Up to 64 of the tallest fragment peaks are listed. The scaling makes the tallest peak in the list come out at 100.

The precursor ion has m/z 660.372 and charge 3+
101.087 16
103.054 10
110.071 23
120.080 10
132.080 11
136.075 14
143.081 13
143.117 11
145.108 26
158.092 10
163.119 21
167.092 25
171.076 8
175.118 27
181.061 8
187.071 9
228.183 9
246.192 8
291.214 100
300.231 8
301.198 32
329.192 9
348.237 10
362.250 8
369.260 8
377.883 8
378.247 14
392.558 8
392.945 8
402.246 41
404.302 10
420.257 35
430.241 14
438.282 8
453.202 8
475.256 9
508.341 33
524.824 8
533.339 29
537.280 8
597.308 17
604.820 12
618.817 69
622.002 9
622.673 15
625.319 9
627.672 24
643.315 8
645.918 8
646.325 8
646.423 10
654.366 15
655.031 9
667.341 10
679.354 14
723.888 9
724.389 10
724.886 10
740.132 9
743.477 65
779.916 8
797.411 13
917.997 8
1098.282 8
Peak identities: 291.21: y1, 420.26: y2, 533.34: y3, 646.42: y4, 743.48: y5, 508.34: y6 2+, 797.41: y10 2+, 622.67: y11 3+, 618.82: b7 2+, 667.34: b8 2+, 723.89: b9 2+, 402.25: y2-H2O, 369.26: b2-NH3, 654.37: precursor-H2O 3+, 145.11: whole tag, 724.39: b9 2+ isotope, 724.89: b9 2+ 2nd isotope
Peptide: LK[iTRAQ4plex]EC[Carbamidomethyl]C[Carbamidomethyl]EK[iTRAQ4plex]PLLEK[iTRAQ4plex] (0.99)
Modifications: an iTRAQ 4-plex tag on K2, carbamidomethylation on C4, carbamidomethylation on C5, an iTRAQ 4-plex tag on K7 and an iTRAQ 4-plex tag on K12
Elemental formula: C78[13C]9H151N20[15N]3O24S2
Explained intensity: 48%
From protein: Albumin (ALB, P02768)
Residues: 299-310
Measured neutral mass: 1978.094 Da

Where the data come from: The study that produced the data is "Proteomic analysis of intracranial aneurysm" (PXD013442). Sample species: Homo sapiens. Sample details: material: brain vessel tissue; groups in itraq mix: control and three intracranial aneurysm subgroups (pooled). Digestion protease: trypsin. Note that the data were acquired on LTQ Orbitrap with HCD fragmentation.